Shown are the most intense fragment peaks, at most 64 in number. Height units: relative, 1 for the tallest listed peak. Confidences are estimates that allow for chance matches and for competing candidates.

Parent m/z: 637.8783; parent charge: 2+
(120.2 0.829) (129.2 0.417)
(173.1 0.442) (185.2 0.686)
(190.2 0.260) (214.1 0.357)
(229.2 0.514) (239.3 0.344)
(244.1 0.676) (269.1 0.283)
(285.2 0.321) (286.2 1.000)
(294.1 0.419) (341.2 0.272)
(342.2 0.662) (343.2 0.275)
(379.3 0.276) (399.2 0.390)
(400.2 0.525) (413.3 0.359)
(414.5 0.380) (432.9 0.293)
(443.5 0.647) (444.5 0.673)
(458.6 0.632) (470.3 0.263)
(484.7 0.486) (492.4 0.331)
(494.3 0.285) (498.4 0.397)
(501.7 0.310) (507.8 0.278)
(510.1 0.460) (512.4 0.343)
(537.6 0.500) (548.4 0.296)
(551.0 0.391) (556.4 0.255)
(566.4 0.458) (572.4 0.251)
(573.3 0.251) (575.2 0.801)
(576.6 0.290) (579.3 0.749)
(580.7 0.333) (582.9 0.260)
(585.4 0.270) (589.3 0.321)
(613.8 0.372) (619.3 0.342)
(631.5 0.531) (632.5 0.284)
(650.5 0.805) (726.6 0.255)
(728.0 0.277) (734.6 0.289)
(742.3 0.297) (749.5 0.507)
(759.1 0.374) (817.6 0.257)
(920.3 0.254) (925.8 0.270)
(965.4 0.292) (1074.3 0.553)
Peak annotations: 120.2: imm. F; 185.2: b2; 214.1: y2-H2O; 379.3: y3; 413.3: b4; 492.4: y4; 579.3: y5; 650.5: y6; 749.5: y7
Peptide: ALVELVASLFGR
Confidence: high
Mods: none
Elemental formula: C59H99N15O16
Calculated monoisotopic mass: 1273.7394 Da
Mass error: +2.1 ppm
Cleavages seen: 7 of 11
Measured neutral mass: 1273.742 Da
Order taken from the database: A1-L2, V3-E4, F10-R12

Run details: The sample under study is from Methylorubrum extorquens PA1. Experimental condition: strain: PA1; material: bacterial cells. Digestion: trypsin. Acquired on Orbitrap Fusion with HCD. MS2 resolution: low (0.5 m/z tolerance).